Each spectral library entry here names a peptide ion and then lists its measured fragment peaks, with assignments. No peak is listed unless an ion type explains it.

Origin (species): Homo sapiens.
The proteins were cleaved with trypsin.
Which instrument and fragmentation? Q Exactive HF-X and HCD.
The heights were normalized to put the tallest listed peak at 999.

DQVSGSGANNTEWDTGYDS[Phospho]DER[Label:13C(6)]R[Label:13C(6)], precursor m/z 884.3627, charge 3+
216.099,62 a2
226.083,79 b2-18
227.066,160 b2-17
244.093,999 b2
343.162,136 b3
343.260,44 y2
430.193,27 b4
472.304,90 y3
546.760,35 y9-98^2
656.359,53 y5-98
754.330,71 y5
812.360,30 y13-98^2
869.367,47 y6
926.407,59 y15-98^2
961.920,32 y16-98^2
962.421,41 y16-98^2 isotope
975.395,28 y15^2
990.433,129 y17-98^2
1010.908,32 y16^2
1033.947,86 y18-98^2
1039.430,42 y17^2
1062.460,220 y19-98^2
1082.940,31 y18^2
1092.511,133 y9-98
1102.432,26 y19-18^2
1105.978,545 y20-98^2
1111.447,53 y19^2
1154.981,114 y20^2
1155.494,369 y21-98^2
1190.487,71 y9
1204.502,31 y21^2
1204.994,64 y21^2 isotope
1393.612,38 y11-98
How sure: highly likely, 95%

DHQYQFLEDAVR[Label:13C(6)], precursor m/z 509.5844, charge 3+
215.140,39 internal-LE-28
243.134,35 internal-LE
245.077,23 internal-ED
253.094,272 b2
263.181,53 y2-17
266.126,24 internal-HQ
280.208,64 y2
292.130,41 internal-QY
298.103,23 internal-EDA-18
316.114,46 internal-EDA
334.220,23 y3-17
336.641,54 b5^2
351.245,448 y3
363.141,65 b3-18
364.128,31 b3-17
381.152,413 b3
410.177,21 b6^2
420.189,41 internal-QYQ
449.246,30 y4-17
466.272,452 y4
516.223,32 a4
526.206,33 b4-18
544.217,269 b4
577.305,167 y5-18
595.315,999 y5
644.281,34 a5
654.264,36 b5-18
655.255,41 b5-17
672.274,501 b5
708.401,401 y6
801.335,30 b6-18
802.318,92 b6-17
819.343,277 b6
855.466,216 y7
How sure: almost certain, 99%

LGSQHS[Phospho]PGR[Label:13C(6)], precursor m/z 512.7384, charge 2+
216.099,71 internal-SQ
238.160,38 y2
240.134,41 b3-18
258.144,44 b3
271.151,117 y5-98^2
317.204,47 y3-18
320.140,171 y5^2
335.214,930 y3
368.193,52 b4-18
375.163,61 y6-18^2
375.655,134 y6-17^2
378.696,155 y7-98^2
386.201,43 b4
404.236,272 y4-98
407.207,297 y8-98^2
418.679,82 y7-18^2
427.685,222 y7^2
447.190,87 y8-18^2
456.195,356 y8^2
463.750,999 parent-98^2
484.201,34 y4-18
502.213,120 y4
503.733,116 parent-18^2
505.249,41 b5-18
523.265,74 b5
541.295,691 y5-98
592.285,217 b6-98
639.272,112 y5
669.355,58 y6-98
750.301,37 y6-17
756.383,131 y7-98
813.408,201 y8-98
911.390,44 y8
How sure: almost certain, 99%